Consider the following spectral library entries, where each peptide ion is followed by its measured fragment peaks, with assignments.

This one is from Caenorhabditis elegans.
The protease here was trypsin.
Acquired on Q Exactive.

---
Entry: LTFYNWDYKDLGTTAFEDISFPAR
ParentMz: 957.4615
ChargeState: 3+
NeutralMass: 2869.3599
mz_array: [1081.53,577.31,934.46,805.42,690.39,343.21,490.28,1152.57,598.37,1253.61,1411.69,283.14,215.14,326.18,197.13,1354.66,392.15,1639.80,1347.60,1346.61,497.28,966.49,1173.55,1329.62,1116.52,249.12,1524.77,622.28,808.37,1328.60,425.18,1459.69,277.12,1073.45,1086.47,726.29,362.21,653.38,639.31,210.02,780.37,884.94,825.39,916.45,842.39,525.27,299.17,1256.59,221.13,416.16,940.42,311.14,1210.59,1023.99,1015.48,522.22,1247.08,965.98,711.45,1023.45,851.40,833.89,877.91,219.11]
intensity_array: [100,86,76,65,63,54,42,41,33,27,26,17,16,13,12,11,11,11,10,10,10,10,10,10,9,9,8,8,8,8,8,8,7,7,7,7,7,7,7,6,6,6,6,6,6,6,6,6,6,6,6,5,5,5,5,5,5,5,5,4,3,3,3,3]
label: ["y9","y5","y8","y7","y6","y3","y4","y10",null,"y11","y13","internal FY-CO","b2","y3-NH3","b2-H2O","y12","internal FED","y15","b10 isotope","b10","a4","y17++ isotope","y20++",null,"y19++","internal TF","y14","b5-NH3","b6-NH3",null,"internal FYN","b11","internal FE",null,null,null,"b3",null,"b5",null,null,null,"b6","y8-H2O",null,"b4",null,null,"internal TF-CO","internal NWD","b7","internal FY",null,null,null,"internal DYKD",null,"y17++",null,null,null,null,null,"internal AF"]
Certainty: very strong

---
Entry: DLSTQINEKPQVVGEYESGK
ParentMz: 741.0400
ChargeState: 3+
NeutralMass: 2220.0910
mz_array: [201.12,1192.59,838.93,769.34,782.38,229.12,997.50,989.54,868.40,291.17,953.48,894.44,210.03,902.96,660.84,299.06,583.27,399.19,967.47,298.14,248.07,240.13,359.03,596.79,1232.63,1103.58,317.15,316.15,653.32,725.87,325.19,171.08,658.99,381.18,357.17,1144.53,1320.68,412.22,527.25,1141.59,545.28,716.86,763.44,624.30,729.69,663.38,712.31,509.23,568.81,495.27]
intensity_array: [100,65,39,37,35,32,31,30,25,21,20,19,18,18,18,16,14,13,12,12,12,11,11,10,10,10,10,9,8,5,5,5,5,4,4,4,4,4,4,4,4,4,3,3,3,3,3,3,3,2]
label: ["a2","y11","y15++","y7","y14++","b2",null,null,"y8","y3","y17++","y16-NH3++",null,"y16++","y12++",null,"y5","b4-H2O","y9","b3-H2O",null,null,null,"y11++",null,null,"internal STQ","b3",null,null,"internal PQV",null,null,null,"internal INE",null,"y12",null,"b5-H2O",null,null,null,null,null,null,null,"y6",null,null,null]
Certainty: very strong